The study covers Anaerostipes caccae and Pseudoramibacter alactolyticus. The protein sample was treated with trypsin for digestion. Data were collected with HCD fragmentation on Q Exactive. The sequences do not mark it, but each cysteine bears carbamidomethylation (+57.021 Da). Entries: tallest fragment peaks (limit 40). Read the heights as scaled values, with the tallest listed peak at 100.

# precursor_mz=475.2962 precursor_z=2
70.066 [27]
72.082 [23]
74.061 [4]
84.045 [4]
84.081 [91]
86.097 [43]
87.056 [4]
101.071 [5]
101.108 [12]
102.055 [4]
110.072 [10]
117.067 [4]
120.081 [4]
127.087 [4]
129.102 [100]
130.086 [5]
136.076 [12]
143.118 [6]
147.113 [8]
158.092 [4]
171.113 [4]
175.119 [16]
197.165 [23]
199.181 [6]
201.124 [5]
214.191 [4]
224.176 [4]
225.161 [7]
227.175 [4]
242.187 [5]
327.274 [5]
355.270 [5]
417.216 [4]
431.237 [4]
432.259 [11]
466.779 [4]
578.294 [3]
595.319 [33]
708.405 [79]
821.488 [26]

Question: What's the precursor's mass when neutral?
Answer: 948.578 Da, found by subtracting 1.00728 from the m/z and multiplying the difference by 2.

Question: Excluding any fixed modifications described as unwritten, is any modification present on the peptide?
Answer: No modification to report.

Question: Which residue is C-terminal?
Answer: Arginine, written R.

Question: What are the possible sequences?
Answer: KIIYSAVR - 0.99

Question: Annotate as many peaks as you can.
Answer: [(84.081, "immonium K-NH3"), (708.405, "y6"), (86.097, "immonium L/I"), (595.319, "y5"), (821.488, "y7"), (72.082, "immonium V"), (175.119, "y1"), (136.076, "immonium Y"), (101.108, "a1"), (432.259, "y4"), (225.161, "b2-NH3"), (199.181, "int II-CO"), (143.118, "int AV-CO"), (242.187, "b2"), (355.270, "b3"), (327.274, "a3"), (224.176, "b2-H2O"), (466.779, "p-NH3++"), (171.113, "int AV"), (158.092, "y1-NH3"), (227.175, "int II"), (214.191, "a2"), (578.294, "y5-NH3")]

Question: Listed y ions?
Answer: y1, y4, y5, y6 and y7.

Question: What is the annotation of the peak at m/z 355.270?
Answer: The ion b3 gives the peak at m/z 355.270; it corresponds to the first 3 residues (KII), charge 1+.

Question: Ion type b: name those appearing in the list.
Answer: b2 and b3.

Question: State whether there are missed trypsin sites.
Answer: Missed cleavages: 1; C-terminal to K1.